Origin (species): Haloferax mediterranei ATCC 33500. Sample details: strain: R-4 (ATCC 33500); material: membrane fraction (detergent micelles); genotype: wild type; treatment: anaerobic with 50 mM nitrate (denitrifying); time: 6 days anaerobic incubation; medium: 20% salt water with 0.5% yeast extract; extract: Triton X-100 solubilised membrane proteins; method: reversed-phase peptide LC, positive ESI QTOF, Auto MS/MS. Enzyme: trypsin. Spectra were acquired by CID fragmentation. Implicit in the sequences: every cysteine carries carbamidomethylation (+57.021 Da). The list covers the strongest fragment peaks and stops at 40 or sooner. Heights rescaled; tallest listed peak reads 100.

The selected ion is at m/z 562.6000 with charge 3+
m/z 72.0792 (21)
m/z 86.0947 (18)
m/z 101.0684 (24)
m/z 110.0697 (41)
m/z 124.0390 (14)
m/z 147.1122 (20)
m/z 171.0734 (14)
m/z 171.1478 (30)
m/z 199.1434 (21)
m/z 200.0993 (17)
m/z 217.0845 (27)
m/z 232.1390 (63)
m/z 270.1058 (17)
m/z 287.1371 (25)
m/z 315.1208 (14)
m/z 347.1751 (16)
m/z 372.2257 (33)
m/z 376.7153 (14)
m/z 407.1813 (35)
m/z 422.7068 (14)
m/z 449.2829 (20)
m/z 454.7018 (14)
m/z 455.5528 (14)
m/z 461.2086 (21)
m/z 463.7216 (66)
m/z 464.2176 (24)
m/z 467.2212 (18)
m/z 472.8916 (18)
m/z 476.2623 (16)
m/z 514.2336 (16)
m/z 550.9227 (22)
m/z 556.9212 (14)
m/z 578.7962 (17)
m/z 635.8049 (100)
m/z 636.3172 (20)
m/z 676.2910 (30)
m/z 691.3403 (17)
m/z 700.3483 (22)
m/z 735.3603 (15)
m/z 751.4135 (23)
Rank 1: ESAQDGM[Oxidation]SIELHPGAK
Confidence in the match: probable
Lower-ranked matches: none close
PTMs: oxidation on M7; Formula: C69H112N20O27S; Calculated mass: 1684.7726 Da; Matched intensity: 36%; Bonds covered: 6 of 15; Protein match: C4-dicarboxylate ABC transporter substrate-binding protein (imp, I3R8S8); Location: 317-332; Organism: Haloferax mediterranei; Measured neutral mass: 1684.778 Da; Order not fixed by the main ion series: E1-S2, A3-Q4, D5-M7, S8-I9, E10-H12, P13-A15
Assignments:
m/z 72.0792 (21) ?
m/z 86.0947 (18) imm(L/I)
m/z 101.0684 (24) ?
m/z 110.0697 (41) imm(H)
m/z 124.0390 (14) ?
m/z 147.1122 (20) y1
m/z 171.0734 (14) ?
m/z 171.1478 (30) ?
m/z 199.1434 (21) ?
m/z 200.0993 (17) ?
m/z 217.0845 (27) b2
m/z 232.1390 (63) ?
m/z 270.1058 (17) b3-H2O
m/z 287.1371 (25) int SAQ
m/z 315.1208 (14) ?
m/z 347.1751 (16) ?
m/z 372.2257 (33) y4
m/z 376.7153 (14) ?
m/z 407.1813 (35) ?
m/z 422.7068 (14) ?
m/z 449.2829 (20) ?
m/z 454.7018 (14) ?
m/z 455.5528 (14) ?
m/z 461.2086 (21) ?
m/z 463.7216 (66) ?
m/z 464.2176 (24) ?
m/z 467.2212 (18) ?
m/z 472.8916 (18) ?
m/z 476.2623 (16) y9²⁺
m/z 514.2336 (16) ?
m/z 550.9227 (22) ?
m/z 556.9212 (14) prec-NH3³⁺
m/z 578.7962 (17) ?
m/z 635.8049 (100) y12²⁺
m/z 636.3172 (20) ?
m/z 676.2910 (30) ?
m/z 691.3403 (17) ?
m/z 700.3483 (22) ?
m/z 735.3603 (15) y14²⁺
m/z 751.4135 (23) y7